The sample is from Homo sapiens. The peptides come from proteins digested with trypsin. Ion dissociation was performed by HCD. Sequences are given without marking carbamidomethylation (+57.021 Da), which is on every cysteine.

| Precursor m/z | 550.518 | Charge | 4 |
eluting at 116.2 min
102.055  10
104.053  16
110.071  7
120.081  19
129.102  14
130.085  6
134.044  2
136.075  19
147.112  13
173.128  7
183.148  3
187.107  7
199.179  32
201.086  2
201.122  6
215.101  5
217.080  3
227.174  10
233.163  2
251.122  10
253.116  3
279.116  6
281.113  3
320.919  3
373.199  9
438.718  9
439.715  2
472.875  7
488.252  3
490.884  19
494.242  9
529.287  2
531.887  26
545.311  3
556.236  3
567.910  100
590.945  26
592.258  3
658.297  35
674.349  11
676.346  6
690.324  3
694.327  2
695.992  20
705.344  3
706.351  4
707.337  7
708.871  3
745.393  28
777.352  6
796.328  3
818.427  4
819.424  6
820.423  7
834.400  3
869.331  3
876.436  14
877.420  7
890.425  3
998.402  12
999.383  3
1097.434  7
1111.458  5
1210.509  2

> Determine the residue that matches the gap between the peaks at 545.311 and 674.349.
Spacing 129.038 -> glutamate (E), residue mass 129.043.

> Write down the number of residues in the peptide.
Length: 18 residues.

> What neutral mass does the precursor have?
Taking the proton mass 1.00728 off the m/z and then multiplying by 4 gives 2198.043 Da.

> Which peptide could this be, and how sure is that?
* ILSDMRSQ(+0.98)YEVMAEQNRK (0.90)
* ILSDMRSQYEVMAEQNRK picked at isotope +1 (0.05)
A deamidated peptide is hard to tell from a heavier isotope of the unmodified one.

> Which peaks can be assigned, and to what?
147.112 y1, 545.311 y4, 674.349 y5, 745.393 y6, 373.199 y6 2+, 876.436 y7, 438.718 y7 2+, 488.252 y8 2+, 590.945 y14 3+, 658.297 y16 3+, 695.992 y17 3+, 227.174 b2, 129.102 y1-H2O, 130.085 y1-NH3, 199.179 a2, 173.128 int(LS-CO), 201.086 int(AE), 201.122 int(LS), 217.080 int(SQ(+0.98)), 102.055 immonium E, 104.053 immonium M, 136.075 immonium Y

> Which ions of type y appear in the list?
y1, y4, y5, y6, y7, y8, y14, y16 and y17.

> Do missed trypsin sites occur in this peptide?
2: after R6 and R17.

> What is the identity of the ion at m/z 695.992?
m/z 695.992: y17 3+, the last 17 residues (LSDMRSQYEVMAEQNRK), charge 3+.